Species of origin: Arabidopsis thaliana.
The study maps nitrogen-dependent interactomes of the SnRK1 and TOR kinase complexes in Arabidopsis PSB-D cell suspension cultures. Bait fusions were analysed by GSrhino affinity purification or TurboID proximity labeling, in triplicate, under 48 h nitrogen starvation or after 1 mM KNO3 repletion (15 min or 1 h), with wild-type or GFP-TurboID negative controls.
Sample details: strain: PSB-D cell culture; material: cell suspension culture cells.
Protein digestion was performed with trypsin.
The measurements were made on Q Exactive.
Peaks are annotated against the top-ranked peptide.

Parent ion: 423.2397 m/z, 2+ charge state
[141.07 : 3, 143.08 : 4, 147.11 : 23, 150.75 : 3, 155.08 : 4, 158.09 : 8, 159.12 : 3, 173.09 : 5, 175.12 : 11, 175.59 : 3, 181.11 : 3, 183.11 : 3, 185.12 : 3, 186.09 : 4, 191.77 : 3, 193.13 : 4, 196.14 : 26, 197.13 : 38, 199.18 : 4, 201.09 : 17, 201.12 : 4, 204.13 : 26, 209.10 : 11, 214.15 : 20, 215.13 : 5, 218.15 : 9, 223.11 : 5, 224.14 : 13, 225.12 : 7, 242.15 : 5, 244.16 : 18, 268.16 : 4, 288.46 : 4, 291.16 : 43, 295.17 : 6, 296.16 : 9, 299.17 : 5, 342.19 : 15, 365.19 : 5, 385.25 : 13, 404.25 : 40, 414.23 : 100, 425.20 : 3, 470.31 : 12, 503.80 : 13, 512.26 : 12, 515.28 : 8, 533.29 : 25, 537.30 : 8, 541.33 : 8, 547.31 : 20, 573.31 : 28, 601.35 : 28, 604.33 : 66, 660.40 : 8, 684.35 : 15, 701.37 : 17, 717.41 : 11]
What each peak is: 147.11 is y1, 173.09 is internal AE-CO, 201.09 is internal AE, 201.12 is internal LS, 204.13 is y2, 214.15 is a2, 224.14 is b2-H2O, 225.12 is b2-NH3, 242.15 is b2, 291.16 is y3, 295.17 is b3-H2O, 296.16 is b3-NH3, 404.25 is y4, 414.23 is p-H2O^2, 425.20 is b4-NH3, 515.28 is y5-H2O, 533.29 is y5, 537.30 is b5-H2O, 604.33 is y6, 717.41 is y7
Likeliest peptide: QLAELSGK
Match confidence: 99%
Mods: none; Elemental formula: C36H64N10O13; Error: -0.7 ppm; Intensity explained: 54%; Cleavages seen: 7 of 7; Neutral mass: 844.465 Da